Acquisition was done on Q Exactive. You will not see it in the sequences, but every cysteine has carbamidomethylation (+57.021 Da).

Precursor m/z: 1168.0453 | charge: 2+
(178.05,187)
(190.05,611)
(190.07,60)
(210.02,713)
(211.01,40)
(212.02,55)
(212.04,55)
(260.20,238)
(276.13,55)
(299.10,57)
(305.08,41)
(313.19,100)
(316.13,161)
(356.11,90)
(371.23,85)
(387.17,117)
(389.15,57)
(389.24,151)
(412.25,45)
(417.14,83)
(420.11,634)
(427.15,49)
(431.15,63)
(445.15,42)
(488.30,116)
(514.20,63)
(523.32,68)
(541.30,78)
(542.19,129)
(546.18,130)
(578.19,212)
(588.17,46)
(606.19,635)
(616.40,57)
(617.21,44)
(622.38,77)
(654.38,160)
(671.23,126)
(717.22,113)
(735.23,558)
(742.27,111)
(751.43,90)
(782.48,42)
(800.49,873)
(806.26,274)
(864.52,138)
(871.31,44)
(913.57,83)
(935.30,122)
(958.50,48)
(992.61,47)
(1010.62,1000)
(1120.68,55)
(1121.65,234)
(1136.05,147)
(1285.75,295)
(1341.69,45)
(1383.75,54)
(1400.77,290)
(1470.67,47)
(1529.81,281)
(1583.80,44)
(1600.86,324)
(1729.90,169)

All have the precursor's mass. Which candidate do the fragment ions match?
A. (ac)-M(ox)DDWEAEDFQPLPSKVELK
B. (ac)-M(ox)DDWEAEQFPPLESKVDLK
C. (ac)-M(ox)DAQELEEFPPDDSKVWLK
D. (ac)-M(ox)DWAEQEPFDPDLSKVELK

Answer: A ((ac)-M(ox)DDWEAEDFQPLPSKVELK).

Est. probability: 99%
Fragment annotation:
b1 190.05
y2 260.20
internal FQ 276.13
b2 305.08
internal PSK 313.19
internal WE 316.13
b3-CH4SO 356.11
y3-H2O 371.23
internal WEA 387.17
y3 389.24
internal PSKV 412.25
internal DDW 417.14
b3 420.11
internal DWE 431.15
internal EAED 445.15
y4 488.30
internal PLPSK 523.32
internal PSKVE 541.30
b4-CH4SO 542.19
internal DDWE 546.18
a4 578.19
b4-H2O 588.17
b4 606.19
y5 616.40
internal PLPSKV 622.38
internal PSKVEL 654.38
b5-CH4SO 671.23
b5-H2O 717.22
b5 735.23
b6-CH4SO 742.27
y7-H2O 782.48
y7 800.49
b6 806.26
b7-CH4SO 871.31
y8 913.57
b7 935.30
y16^2 958.50
y9-H2O 992.61
y9 1010.62
y10-H2O 1120.68
y10-NH3 1121.65
p-CH4SO^2 1136.05
y11 1285.75
y12-NH3 1383.75
y12 1400.77
y13 1529.81
y14 1600.86
y15 1729.90